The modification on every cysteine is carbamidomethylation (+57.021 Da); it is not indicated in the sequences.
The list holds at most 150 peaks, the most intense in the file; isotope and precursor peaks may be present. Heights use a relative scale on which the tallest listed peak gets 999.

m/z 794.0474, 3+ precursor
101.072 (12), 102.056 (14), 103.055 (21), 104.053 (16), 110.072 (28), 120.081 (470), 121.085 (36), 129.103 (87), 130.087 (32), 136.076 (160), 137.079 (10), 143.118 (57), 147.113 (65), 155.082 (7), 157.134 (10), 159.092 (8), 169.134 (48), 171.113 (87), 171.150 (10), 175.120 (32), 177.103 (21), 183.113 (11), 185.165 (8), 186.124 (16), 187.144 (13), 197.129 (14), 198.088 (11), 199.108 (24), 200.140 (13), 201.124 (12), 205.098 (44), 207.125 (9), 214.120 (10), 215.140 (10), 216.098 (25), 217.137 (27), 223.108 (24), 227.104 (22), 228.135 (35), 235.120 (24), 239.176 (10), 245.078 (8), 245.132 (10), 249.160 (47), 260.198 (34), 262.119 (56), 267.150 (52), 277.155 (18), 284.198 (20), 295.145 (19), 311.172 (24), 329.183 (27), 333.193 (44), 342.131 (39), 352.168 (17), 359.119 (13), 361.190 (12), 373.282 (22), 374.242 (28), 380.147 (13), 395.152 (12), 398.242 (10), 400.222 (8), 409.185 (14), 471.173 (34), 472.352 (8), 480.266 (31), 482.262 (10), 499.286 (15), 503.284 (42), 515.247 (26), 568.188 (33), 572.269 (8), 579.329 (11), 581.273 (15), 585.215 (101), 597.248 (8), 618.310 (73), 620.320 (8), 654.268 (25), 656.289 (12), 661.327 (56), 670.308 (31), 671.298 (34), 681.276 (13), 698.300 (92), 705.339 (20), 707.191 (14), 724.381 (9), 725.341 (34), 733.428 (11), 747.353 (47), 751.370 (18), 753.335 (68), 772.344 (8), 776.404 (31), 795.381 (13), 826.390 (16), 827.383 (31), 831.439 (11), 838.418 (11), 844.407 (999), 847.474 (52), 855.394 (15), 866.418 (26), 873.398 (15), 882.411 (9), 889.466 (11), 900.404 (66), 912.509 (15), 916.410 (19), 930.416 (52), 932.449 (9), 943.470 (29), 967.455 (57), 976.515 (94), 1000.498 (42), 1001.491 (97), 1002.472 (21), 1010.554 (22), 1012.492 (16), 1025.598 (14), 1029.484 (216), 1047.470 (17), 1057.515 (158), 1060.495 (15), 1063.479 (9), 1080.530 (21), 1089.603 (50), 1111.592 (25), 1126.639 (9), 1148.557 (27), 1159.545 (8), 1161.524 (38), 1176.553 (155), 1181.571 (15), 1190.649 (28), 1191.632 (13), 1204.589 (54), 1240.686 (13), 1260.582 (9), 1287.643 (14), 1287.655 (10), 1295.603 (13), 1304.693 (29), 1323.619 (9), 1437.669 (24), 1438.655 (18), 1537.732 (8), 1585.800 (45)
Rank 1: YLPHCTTGVFFGGVPEDENIK - very strong, 99%
Molecular formula: C108H158N26O33S
Precursor mass error: -0.1 ppm
Explained intensity: 67%
Backbone bonds with an ion: 17 of 20
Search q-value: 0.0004
Source protein: RNA helicase (Tb10.70.7730, Q38CI6)
Residues whose order the peaks leave open: Y1-L2, P3-C5
Peak identities:
- y7, 844.41
- imm(F), 120.08
- b9, 1029.48
- imm(Y), 136.08
- y10, 1057.52
- b10, 1176.55
- int(PEDEN), 585.22
- a9, 1001.49
- int(PEDENI), 698.30
- y1-H2O, 129.10
- y5, 618.31
- y1, 147.11
- int(FGG), 262.12
- y11, 1204.59
- b8, 930.42
- int(FF-CO), 267.15
- int(VP-CO), 169.13
- a2, 249.16
- y6, 747.35
- int(FG), 205.10
- y9, 1000.50
- y4, 503.28
- int(PED), 342.13
- imm(F) 13C, 121.09
- int(NI), 228.14
- int(PEDE), 471.17
- b5, 671.30
- y2, 260.20
- y1-NH3, 130.09
- y7-NH3, 827.38
- y8, 943.47
- y3, 374.24
- imm(H), 110.07
- a10, 1148.56
- b9²⁺, 515.25
- int(PHCTTG), 654.27
- b13, 1437.67
- int(GGVP), 311.17
- int(PE-CO), 199.11
- int(PH), 235.12
- int(PE), 227.10
- int(FG-CO), 177.10
- int(FF), 295.15
- b2, 277.16
- int(FFG), 352.17
- y7-H2O, 826.39
- b7, 873.40
- int(VP), 197.13
- int(FFGG), 409.19
- imm(E), 102.06
- int(NI-CO), 200.14
- int(DEN), 359.12
- int(PHC), 395.15
- int(FGGV), 361.19
- imm(Y) 13C, 137.08
- int(GGV), 214.12
- b11, 1323.62
- int(PH-CO), 207.13
- b6, 772.34
- int(ED), 245.08
- int(PHCTT), 597.25

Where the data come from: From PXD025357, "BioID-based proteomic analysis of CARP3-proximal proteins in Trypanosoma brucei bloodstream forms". organism=Trypanosoma brucei. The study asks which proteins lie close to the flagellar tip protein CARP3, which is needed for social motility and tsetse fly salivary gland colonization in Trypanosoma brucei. Sample details: material: cells; time: bloodstream form. The protease here was trypsin. These spectra were measured on Q Exactive. The software merged each recognised isotope cluster into one peak at charge 1.